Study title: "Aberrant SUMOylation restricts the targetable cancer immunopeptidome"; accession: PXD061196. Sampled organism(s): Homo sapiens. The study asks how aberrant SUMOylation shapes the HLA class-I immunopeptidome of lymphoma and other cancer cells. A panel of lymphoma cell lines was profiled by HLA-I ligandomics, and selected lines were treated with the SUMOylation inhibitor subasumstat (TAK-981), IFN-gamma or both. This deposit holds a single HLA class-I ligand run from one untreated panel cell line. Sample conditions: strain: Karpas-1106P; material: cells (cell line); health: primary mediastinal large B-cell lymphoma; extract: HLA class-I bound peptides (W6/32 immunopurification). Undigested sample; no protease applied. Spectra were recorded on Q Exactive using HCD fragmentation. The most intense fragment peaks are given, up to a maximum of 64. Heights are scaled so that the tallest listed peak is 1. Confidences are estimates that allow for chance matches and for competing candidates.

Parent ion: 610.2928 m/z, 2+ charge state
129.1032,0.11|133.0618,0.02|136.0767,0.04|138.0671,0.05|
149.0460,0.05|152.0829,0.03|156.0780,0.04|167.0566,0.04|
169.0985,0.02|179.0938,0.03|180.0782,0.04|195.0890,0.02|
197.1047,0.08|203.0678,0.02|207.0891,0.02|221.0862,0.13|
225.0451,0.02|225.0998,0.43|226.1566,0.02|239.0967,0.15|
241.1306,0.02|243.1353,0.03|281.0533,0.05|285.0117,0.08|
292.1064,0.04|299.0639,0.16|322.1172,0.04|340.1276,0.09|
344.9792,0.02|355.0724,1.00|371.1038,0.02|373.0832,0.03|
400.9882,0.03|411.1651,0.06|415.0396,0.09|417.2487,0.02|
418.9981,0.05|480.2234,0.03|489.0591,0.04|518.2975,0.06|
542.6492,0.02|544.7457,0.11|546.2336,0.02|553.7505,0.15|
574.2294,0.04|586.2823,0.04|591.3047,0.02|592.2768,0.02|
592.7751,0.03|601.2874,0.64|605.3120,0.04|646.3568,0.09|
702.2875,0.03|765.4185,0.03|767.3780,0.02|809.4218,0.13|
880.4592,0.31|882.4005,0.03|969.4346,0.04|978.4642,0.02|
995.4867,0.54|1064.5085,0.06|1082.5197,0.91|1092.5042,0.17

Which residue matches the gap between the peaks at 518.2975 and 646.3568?
The gap is 128.0593, which matches glutamine (Q), residue mass 128.0586.

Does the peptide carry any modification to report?
No modification to report.

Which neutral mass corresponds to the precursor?
1218.571 Da; that is (m/z − 1.00728) times 2.

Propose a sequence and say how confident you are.
HSDAYQTREI (prob. 0.99)

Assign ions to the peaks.
y3 +REI 417.2487
y4 +T 518.2975
y5 +Q 646.3568
y6 +Y 809.4218
y7 +A 880.4592
y8 +D 995.4867
y9 +S 1082.5197
b2 +HS 225.0998
b3 +D 340.1276
b4 +A 411.1651
b5 +Y 574.2294
b6 +Q 702.2875
b8^2 +TR 480.2234
b9^2 +E 544.7457
y2-18 243.1353
y8-17 978.4642
y9-18 1064.5085
b2-18 207.0891
b3-18 322.1172
a2 197.1047
a5 546.2336
precursor-18^2 601.2874
int. SD 203.0678
imm Y 136.0767

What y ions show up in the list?
y3, y4, y5, y6, y7, y8 and y9.